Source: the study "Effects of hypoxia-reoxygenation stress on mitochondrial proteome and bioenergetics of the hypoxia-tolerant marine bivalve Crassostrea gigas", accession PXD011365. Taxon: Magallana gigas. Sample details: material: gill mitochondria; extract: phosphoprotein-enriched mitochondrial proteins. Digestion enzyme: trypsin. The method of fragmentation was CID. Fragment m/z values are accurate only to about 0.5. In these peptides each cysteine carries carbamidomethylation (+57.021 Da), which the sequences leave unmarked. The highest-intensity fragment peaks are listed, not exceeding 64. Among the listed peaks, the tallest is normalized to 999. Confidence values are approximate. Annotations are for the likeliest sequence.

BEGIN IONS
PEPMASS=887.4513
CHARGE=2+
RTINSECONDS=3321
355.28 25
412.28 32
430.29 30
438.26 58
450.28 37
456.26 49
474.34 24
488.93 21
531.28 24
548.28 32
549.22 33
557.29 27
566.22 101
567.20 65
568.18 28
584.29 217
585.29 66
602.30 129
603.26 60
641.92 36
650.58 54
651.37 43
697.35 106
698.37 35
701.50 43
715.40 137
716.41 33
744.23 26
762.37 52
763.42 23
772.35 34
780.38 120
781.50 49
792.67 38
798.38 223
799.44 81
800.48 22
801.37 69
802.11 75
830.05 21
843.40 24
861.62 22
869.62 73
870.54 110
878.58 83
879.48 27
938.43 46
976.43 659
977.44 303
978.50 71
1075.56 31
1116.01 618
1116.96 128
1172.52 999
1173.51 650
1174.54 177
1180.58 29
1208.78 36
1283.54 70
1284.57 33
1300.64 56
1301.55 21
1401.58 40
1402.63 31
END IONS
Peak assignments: 450.28 y4, 549.22 y5, 976.43 y9, 1075.56 y10, 1172.52 y11, 1300.64 y12, 1401.58 y13, 701.50 y13++, 801.37 y15++, 474.34 b5, 602.30 b6, 798.38 b8, 531.28 y5-H2O, 1283.54 y12-NH3, 355.28 b4-H2O, 456.26 b5-H2O, 584.29 b6-H2O, 780.38 b8-H2O, 878.58 precursor-H2O++, 603.26 b6 iso1, 799.44 b8 iso1, 977.44 y9 iso1, 1173.51 y11 iso1, 1284.57 y12-NH3 iso1, 1301.55 y12 iso1, 1402.63 y13 iso1
Plausible peptides:
1) TASLTQPVPNDTVTSSR: 0.99
Elemental formula: C73H124N22O29
Error: -1.4 ppm
Matched intensity: 61%
Backbone bonds with an ion: 8 of 16
Residues the ladder does not order: T1-A2, S3-L4, P9-T12, T14-R17